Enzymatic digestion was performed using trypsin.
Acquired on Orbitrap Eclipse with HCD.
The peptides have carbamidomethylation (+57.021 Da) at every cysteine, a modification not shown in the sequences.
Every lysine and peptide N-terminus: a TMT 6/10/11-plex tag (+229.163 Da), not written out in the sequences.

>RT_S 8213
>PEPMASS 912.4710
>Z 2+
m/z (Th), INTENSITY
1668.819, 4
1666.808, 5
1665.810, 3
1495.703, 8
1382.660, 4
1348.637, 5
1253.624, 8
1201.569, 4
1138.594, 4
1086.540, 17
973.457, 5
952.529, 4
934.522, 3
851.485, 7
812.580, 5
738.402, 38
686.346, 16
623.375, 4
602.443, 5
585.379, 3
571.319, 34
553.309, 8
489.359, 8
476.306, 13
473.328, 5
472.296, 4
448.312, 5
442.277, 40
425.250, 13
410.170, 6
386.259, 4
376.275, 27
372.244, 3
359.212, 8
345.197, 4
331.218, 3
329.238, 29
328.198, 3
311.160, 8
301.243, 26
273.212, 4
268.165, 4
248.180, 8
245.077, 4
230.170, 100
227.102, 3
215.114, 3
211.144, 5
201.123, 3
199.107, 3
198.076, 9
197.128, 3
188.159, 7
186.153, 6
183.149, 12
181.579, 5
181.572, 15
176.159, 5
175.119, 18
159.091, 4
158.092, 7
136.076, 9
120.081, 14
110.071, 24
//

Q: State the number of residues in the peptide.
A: Number of residues: 14.

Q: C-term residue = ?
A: Arginine [R].

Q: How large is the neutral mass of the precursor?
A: 1822.927 Da, i.e. (m/z − 1.00728) × 2.

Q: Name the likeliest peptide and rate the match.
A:
#1 VFFDITADDEPLGR: 99%

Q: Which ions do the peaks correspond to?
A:
imm F: 120.081
y1-NH3: 158.092
y1: 175.119
int PL-CO: 183.149
int EP-CO: 199.107
int PL: 211.144
y2-NH3: 215.114
int EP: 227.102
cleaved tag: 230.170
int DE: 245.077
int PLG: 268.165
a1: 301.243
y3-NH3: 328.198
b1: 329.238
int FFD: 410.170
y4-NH3: 425.250
y4: 442.277
a2: 448.312
b2: 476.306
y5-H2O: 553.309
y5: 571.319
b3: 623.375
y6: 686.346
b4: 738.402
b5: 851.485
b6-H2O: 934.522
b6: 952.529
y9: 973.457
y10: 1086.540
b8: 1138.594
y11: 1201.569
b9: 1253.624
y12: 1348.637
b10: 1382.660
y13: 1495.703

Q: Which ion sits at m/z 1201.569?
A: Ion: y11. m/z: 1201.569. Corresponds to the last 11 residues (DITADDEPLGR), charge 1+.

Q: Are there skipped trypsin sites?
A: Zero missed sites.

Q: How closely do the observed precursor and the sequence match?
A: The theoretical m/z is 912.4725, which gives an error of -1.6 ppm.

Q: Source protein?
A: Peptidyl-prolyl cis-trans isomerase A (Ppia, P17742), residues 6 to 19.